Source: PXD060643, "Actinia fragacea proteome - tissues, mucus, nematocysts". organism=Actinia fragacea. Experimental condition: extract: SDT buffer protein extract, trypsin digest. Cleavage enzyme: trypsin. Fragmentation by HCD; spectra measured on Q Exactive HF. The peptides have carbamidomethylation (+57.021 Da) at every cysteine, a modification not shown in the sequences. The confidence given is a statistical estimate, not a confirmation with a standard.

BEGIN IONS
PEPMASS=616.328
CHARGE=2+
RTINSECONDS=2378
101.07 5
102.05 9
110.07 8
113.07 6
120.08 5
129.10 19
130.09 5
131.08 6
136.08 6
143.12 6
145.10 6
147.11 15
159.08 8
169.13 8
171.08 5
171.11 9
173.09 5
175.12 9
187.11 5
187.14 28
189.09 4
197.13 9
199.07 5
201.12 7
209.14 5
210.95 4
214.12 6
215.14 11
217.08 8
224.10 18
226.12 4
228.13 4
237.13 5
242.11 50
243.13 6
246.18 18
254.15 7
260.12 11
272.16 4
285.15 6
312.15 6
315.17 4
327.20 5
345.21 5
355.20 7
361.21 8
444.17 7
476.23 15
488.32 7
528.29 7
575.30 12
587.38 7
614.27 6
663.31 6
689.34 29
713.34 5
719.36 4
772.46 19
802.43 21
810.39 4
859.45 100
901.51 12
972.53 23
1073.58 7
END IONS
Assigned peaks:
y1-H2O 129.10
y1-NH3 130.09
a2 131.08
int. LG-CO 143.12
y1 147.11
b2 159.08
int. ST-H2O 171.08
int. LG 171.11
int. TL-CO 187.14
int. ST 189.09
int. TL-H2O 197.13
int. NV 214.12
int. TL 215.14
int. LN 228.13
b3-H2O 242.11
y2 246.18
int. TLG-H2O 254.15
b3 260.12
int. TLG 272.16
int. GLN 285.15
int. LNV 327.20
b4-H2O 355.20
y3 361.21
int. NVDD 444.17
y4 476.23
y10-H2O++ 528.29
y5 575.30
y6 689.34
y7 802.43
y8 859.45
y9 972.53
y10 1073.58
Rank 1: ASTLGLNVDDVK
Confidence in the match: almost certain
Monoisotopic mass: 1230.6456 Da
Cleavages seen: 10 of 11